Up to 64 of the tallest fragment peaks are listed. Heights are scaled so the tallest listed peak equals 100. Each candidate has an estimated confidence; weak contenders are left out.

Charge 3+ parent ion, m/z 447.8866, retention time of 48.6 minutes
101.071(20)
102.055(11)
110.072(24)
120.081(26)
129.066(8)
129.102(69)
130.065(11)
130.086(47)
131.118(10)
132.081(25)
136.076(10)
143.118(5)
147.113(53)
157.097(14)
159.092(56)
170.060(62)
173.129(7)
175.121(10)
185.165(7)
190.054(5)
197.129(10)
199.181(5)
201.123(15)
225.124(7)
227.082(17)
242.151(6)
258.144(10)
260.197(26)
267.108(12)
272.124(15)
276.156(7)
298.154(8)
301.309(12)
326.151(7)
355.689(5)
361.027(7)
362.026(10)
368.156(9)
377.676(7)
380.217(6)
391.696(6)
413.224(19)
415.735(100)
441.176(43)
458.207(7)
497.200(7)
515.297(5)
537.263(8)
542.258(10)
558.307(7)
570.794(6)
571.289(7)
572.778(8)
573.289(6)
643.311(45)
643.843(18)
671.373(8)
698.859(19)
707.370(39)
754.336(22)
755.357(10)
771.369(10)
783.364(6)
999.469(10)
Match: WGVDLQTEHEK
Confidence: secure, 99%
PTMs: none | Molecular formula: C59H88N16O20 | Theoretical neutral mass: 1340.6361 Da | Mass error: +1.4 ppm | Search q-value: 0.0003 | Protein match: Asparaginyl-tRNA synthetase (Nars2, Q8BGV0) | Location: 343-353 | Protein's organism: Mus musculus | Precursor neutral mass: 1340.638 Da
Annotated peaks:
101.071(20) (immonium Q)
102.055(11) (immonium E)
110.072(24) (immonium H)
120.081(26) (none)
129.066(8) (none)
129.102(69) (y1-H2O)
130.065(11) (none)
130.086(47) (y1-NH3)
131.118(10) (none)
132.081(25) (none)
136.076(10) (none)
143.118(5) (none)
147.113(53) (y1)
157.097(14) (none)
159.092(56) (immonium W)
170.060(62) (none)
173.129(7) (none)
175.121(10) (none)
185.165(7) (none)
190.054(5) (none)
197.129(10) (none)
199.181(5) (none)
201.123(15) (none)
225.124(7) (none)
227.082(17) (none)
242.151(6) (none)
258.144(10) (y2-H2O)
260.197(26) (none)
267.108(12) (none)
272.124(15) (int GVD)
276.156(7) (y2)
298.154(8) (none)
301.309(12) (none)
326.151(7) (none)
355.689(5) (none)
361.027(7) (none)
362.026(10) (none)
368.156(9) (int TEH)
377.676(7) (y6-NH3++)
380.217(6) (none)
391.696(6) (none)
413.224(19) (none)
415.735(100) (none)
441.176(43) (none)
458.207(7) (b4)
497.200(7) (int TEHE)
515.297(5) (none)
537.263(8) (none)
542.258(10) (y4)
558.307(7) (none)
570.794(6) (none)
571.289(7) (b5)
572.778(8) (none)
573.289(6) (none)
643.311(45) (y5)
643.843(18) (none)
671.373(8) (none)
698.859(19) (none)
707.370(39) (none)
754.336(22) (y6-NH3)
755.357(10) (none)
771.369(10) (y6)
783.364(6) (b7-NH3)
999.469(10) (y8)

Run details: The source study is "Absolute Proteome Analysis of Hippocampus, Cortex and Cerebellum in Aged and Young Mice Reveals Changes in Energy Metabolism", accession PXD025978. The sample was prepared from Mus musculus. The sample: strain: C57BL/10J; extract: SDS lysate, MED FASP LysC and trypsin digest. Peptides were produced with trypsin as the protease. Instrument used: Q Exactive HF. Fragmentation used: HCD.